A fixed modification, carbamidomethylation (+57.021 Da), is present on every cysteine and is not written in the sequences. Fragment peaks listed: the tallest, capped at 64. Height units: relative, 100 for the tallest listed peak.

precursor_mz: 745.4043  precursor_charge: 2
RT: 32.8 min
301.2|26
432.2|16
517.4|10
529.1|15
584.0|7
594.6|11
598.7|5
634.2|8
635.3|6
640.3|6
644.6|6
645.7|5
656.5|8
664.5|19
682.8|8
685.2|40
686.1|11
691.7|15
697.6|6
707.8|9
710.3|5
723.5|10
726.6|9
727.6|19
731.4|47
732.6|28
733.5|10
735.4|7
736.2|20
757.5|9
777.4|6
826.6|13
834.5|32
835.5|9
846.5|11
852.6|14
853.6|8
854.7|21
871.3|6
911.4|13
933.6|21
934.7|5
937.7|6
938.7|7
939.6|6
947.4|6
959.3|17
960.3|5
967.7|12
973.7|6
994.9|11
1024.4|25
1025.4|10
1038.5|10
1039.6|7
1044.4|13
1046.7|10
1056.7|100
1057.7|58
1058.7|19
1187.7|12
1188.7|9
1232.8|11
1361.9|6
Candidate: KEGEIVGIFPSGTR (confidence 0.90)
Modified residues: none
Precursor mass error: +0.3 ppm
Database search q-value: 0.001
Source protein: 1-acyl-sn-glycerol-3-phosphate acyltransferase (plsC, O07584)
Measured neutral mass: 1488.794 Da
Termini: one end was not made by the enzyme
Ion assignments:
517.4 → y5
656.5 → b6
664.5 → y6
777.4 → y7
826.6 → b8
834.5 → y8
835.5 → y8 iso1
933.6 → y9
934.7 → y9 iso1
973.7 → b9
1046.7 → y10
1232.8 → y12
1361.9 → y13

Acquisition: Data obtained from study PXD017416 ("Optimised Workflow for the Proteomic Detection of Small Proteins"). Sample organism: Bacillus subtilis subsp. subtilis str. 168. Conditions of this sample: strain: 168 trp+; material: cells (intracellular proteins); extract: Arg-C digest; method: LTQ Orbitrap Elite, CID. The fragments were produced by CID. Fragment m/z values are accurate only to about 0.5.